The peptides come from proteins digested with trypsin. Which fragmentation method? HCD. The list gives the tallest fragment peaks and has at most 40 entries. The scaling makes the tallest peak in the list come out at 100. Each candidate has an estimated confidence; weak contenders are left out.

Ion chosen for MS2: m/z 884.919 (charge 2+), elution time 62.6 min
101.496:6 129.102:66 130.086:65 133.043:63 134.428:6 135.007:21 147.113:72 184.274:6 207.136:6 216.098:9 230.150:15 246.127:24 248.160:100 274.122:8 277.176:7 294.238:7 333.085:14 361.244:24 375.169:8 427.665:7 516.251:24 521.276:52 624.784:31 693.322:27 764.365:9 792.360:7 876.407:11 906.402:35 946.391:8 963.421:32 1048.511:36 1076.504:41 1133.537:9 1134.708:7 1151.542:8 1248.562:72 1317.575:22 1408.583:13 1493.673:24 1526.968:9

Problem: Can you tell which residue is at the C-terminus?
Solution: It is lysine (K).

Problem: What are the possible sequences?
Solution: GSSQREFNGLGDC[Carbamidomethyl]LTK (99%)

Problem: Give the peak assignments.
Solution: 129.102 y1-H2O, 130.086 y1-NH3, 133.043 C(cam) immonium, 147.113 y1, 216.098 SQ internal, 230.150 y2-H2O, 246.127 C[Carbamidomethyl]L-CO internal, 248.160 y2, 274.122 C[Carbamidomethyl]L internal, 333.085 GDC[Carbamidomethyl] internal, 361.244 y3, 375.169 C[Carbamidomethyl]LT internal, 516.251 b5, 521.276 y4, 624.784 b12++, 693.322 y6, 764.365 a7, 792.360 b7, 876.407 prec-NH3++, 906.402 b8, 946.391 b9-NH3, 963.421 b9, 1048.511 a10, 1076.504 b10, 1133.537 b11, 1248.562 b12, 1408.583 b13

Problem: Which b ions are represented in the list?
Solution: b5, b7, b8, b9, b10, b11, b12 and b13.

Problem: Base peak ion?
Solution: The peak at m/z 248.160 is assigned to y2, which represents the last 2 residues (TK), charge 1+.